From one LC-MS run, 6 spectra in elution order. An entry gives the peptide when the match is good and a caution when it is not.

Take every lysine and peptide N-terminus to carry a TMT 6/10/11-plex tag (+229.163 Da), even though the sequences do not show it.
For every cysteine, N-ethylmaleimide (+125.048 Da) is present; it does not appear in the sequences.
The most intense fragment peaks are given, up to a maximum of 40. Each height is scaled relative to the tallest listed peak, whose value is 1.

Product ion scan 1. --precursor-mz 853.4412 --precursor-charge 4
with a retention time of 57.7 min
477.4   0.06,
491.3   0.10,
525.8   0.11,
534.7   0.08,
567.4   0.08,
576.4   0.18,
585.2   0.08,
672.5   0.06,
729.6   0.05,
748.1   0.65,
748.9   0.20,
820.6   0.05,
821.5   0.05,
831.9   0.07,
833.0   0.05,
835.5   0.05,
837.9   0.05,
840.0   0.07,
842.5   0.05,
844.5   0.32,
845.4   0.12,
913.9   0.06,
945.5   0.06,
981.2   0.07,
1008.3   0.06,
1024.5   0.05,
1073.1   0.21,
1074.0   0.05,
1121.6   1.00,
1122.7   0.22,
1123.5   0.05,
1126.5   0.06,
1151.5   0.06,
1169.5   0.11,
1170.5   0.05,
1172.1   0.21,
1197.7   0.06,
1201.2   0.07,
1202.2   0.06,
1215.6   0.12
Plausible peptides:
1. LSLEGDHSTPPSAYGSVKPYTNFDAE[Methyl]R - more likely than not, 65%
2. LSLEGDHSTPPSAYGSVKPYTNFD[Methyl]AER - less likely, 10%
The doubt is over which residue is modified.
Fragment assignments for the leading candidate:
- y9, 1126.5
- y12++, 835.5
- y14++, 945.5
- y15++, 981.2
- y16++, 1024.5
- y17++, 1073.1
- y18++, 1121.6
- y18+++, 748.1
- y19++, 1172.1
- y20++, 1215.6
- b4, 672.5
- b5, 729.6
- b6, 844.5
- b7++, 491.3
- b8++, 534.7
- b9, 1169.5
- b9++, 585.2
- b8-H2O++, 525.8
- b9-H2O, 1151.5
- y13+++ or b9-H2O++, 576.4
- b6 M+1, 845.4
- b9 M+1, 1170.5

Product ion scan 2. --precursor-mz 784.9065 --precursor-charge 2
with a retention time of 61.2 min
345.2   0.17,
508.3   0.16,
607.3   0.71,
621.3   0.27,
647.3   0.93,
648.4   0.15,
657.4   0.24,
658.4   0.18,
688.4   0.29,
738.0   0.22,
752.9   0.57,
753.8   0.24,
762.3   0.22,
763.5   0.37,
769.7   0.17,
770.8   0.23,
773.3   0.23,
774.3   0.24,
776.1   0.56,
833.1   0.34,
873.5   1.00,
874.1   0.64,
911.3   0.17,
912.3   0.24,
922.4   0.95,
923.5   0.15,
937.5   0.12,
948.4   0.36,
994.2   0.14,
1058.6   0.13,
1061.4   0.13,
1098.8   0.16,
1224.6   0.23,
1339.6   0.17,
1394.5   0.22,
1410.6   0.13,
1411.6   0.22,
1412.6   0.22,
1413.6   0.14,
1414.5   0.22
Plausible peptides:
1. DYIWN[Deamidated]TLNSGR - almost certain, 98%
Chemical formula: C67[13C]4H106N17[15N]O22
Share of listed intensity explained: 37%
Bonds covered: 6 of 10
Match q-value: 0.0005
Order taken from the database: T6-G10
Fragment assignments:
- y6, 647.3
- y7, 762.3
- y8, 948.4
- y9, 1061.4
- y10, 1224.6
- b1, 345.2
- b2, 508.3
- b3, 621.3
- b5, 922.4
- b10, 1394.5
- prec-H2O++, 776.1
- y6 M+1, 648.4
- b5 M+1, 923.5

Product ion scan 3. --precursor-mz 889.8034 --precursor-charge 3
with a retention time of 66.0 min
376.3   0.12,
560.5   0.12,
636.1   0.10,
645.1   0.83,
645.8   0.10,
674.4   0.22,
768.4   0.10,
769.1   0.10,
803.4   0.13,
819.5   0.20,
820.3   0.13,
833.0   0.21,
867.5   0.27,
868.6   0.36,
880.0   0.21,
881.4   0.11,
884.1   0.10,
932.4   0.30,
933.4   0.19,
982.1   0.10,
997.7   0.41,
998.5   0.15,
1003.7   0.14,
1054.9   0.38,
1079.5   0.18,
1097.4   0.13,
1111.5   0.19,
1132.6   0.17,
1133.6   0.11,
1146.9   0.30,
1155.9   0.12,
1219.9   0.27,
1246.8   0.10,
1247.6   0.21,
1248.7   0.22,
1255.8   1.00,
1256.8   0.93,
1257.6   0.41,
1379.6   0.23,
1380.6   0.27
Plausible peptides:
1. SN[Ammonia-loss]GAYNIFANDRESIENLAK - about even, 60%
2. SNGAYN[Ammonia-loss]IFANDRESIENLAK - less likely, 10%
The doubt is over which residue is modified.
Fragment assignments for the leading candidate:
- y1, 376.3
- y3, 560.5
- y4, 674.4
- y5, 803.4
- y7, 1003.7
- y8, 1132.6
- y9++, 645.1
- y13++, 868.6
- y15++, 982.1
- b6, 819.5
- b7, 932.4
- b8, 1079.5
- b11, 1379.6
- b12++, 768.4
- b13++, 833.0
- b16++, 997.7
- b17++, 1054.9
- b18++, 1111.5
- b19++, 1146.9
- b14-H2O++, 867.5
- prec-H2O+++, 884.1
- b6 M+1, 820.3
- b7 M+1, 933.4
- y8 M+1, 1133.6

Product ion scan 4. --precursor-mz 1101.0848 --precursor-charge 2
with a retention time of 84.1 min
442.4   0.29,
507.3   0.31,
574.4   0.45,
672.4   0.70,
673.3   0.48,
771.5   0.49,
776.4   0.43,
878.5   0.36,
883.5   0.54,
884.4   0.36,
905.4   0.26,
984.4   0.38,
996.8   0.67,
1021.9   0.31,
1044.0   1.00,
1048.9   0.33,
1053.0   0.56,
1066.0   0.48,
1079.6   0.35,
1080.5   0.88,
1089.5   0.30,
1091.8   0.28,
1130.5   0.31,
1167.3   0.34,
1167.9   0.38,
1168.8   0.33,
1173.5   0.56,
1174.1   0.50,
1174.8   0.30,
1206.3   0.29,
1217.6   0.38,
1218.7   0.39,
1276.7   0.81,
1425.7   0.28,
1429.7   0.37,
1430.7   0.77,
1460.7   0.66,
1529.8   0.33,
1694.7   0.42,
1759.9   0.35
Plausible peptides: no confident match

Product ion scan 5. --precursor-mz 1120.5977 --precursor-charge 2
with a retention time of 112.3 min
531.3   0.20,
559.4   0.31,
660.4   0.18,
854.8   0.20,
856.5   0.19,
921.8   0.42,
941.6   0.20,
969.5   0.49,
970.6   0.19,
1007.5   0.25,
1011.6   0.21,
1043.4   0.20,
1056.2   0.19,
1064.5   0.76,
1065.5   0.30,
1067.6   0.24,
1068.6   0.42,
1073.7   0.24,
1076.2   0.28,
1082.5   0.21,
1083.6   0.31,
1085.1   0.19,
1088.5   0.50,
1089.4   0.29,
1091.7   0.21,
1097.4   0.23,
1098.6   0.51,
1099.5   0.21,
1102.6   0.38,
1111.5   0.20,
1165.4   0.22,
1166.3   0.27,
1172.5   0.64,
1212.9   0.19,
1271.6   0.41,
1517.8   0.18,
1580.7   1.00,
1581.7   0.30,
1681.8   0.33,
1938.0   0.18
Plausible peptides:
1. GEE[Methyl]TPVIVGSALCALEQR - less likely, 20%
2. GE[Methyl]ETPVIVGSALCALEQR - less likely, 20%
The doubt is over which residue is modified.
Fragment assignments for the leading candidate:
- y10, 1172.5
- y11, 1271.6
- y14, 1580.7
- y15, 1681.8
- b3, 559.4
- b4, 660.4
- b6, 856.5
- b7, 969.5
- b8, 1068.6
- b16, 1938.0
- a3, 531.3
- a7, 941.6
- prec-H2O++, 1111.5
- b7 M+1, 970.6
- y14 M+1, 1581.7

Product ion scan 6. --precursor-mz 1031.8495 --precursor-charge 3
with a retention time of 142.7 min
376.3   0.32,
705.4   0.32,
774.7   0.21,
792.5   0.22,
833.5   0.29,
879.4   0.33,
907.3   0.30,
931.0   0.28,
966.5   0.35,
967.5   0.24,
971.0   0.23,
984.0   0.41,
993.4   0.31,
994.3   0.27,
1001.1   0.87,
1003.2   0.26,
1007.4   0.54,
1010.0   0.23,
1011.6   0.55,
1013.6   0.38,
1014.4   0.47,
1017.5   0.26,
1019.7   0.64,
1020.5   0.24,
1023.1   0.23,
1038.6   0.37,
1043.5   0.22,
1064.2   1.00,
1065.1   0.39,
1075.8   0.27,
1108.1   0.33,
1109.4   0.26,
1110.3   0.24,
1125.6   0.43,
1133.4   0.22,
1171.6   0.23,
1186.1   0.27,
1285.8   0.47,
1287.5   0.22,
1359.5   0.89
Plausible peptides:
1. LCYVALDFEQEM[Oxidation]ATAASSSSLEK at M+1 - more likely than not, 65%
2. LCYVALDFEQ[Deamidated]EM[Oxidation]ATAASSSSLEK - less likely, 25%
The 1 Da shift has two readings: isotope or deamidation.
Fragment assignments for the leading candidate:
- y1, 376.3
- y4, 705.4
- y5, 792.5
- y6, 879.4
- y7, 966.5
- y17++, 1038.6
- b4, 833.5
- b6, 1017.5
- b14++, 993.4
- b16++, 1064.2
- b22++, 1359.5
- b14-H2O++, 984.0
- b15-H2O++, 1019.7
- b21-H2O++, 1285.8
- b12++ or y15++, 907.3
- y7 M+1, 967.5

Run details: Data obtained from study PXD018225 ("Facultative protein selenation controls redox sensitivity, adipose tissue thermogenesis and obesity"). The material is from Mus musculus. The study developed a mass spectrometric method to detect selenium incorporated into proteins in place of sulfur, focusing on thermogenic adipose tissue in mice. It examined facultative selenocysteine incorporation at cysteine sites such as UCP1 C253 and the effect of dietary selenium supplementation. Proteolysis was carried out with trypsin. Precursors were fragmented using CID; instrument: LTQ Orbitrap Velos. Fragment tolerance: 0.5 m/z.